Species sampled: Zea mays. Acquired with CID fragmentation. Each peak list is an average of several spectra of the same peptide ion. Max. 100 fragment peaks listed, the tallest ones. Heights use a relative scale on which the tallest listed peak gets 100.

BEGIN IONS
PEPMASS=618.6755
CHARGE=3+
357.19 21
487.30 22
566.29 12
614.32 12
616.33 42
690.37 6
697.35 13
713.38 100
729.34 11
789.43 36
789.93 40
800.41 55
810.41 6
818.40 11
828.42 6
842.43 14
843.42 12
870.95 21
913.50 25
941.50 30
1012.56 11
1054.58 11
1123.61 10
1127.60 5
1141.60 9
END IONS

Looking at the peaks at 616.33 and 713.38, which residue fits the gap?
The residue mass of proline (P) is 97.05, which matches the gap of 97.05.

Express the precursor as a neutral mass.
Evaluating 3 × (m/z − 1.00728) gives 1853.005 Da.

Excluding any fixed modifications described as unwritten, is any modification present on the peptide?
Negative.

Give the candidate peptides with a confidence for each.
  LYSLLHDVLSPEAQLR, confident

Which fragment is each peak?
m/z 357.19: y6++
m/z 487.30: y4
m/z 616.33: y5
m/z 713.38: y6
m/z 789.43: y14++
m/z 789.93: y14++ isotope
m/z 800.41: y7
m/z 842.43: b7
m/z 843.42: b7 isotope
m/z 870.95: y15++
m/z 913.50: y8
m/z 941.50: b8
m/z 1012.56: y9
m/z 1054.58: b9
m/z 1123.61: b10-H2O
m/z 1127.60: y10
m/z 1141.60: b10

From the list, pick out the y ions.
y4, y5, y6, y7, y8, y9, y10, y14 and y15.

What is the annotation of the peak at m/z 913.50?
m/z 913.50 = y8; the last 8 residues (LSPEAQLR), charge 1+.

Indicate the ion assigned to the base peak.
m/z 713.38 is due to y6, that is, the last 6 residues (PEAQLR), charge 1+.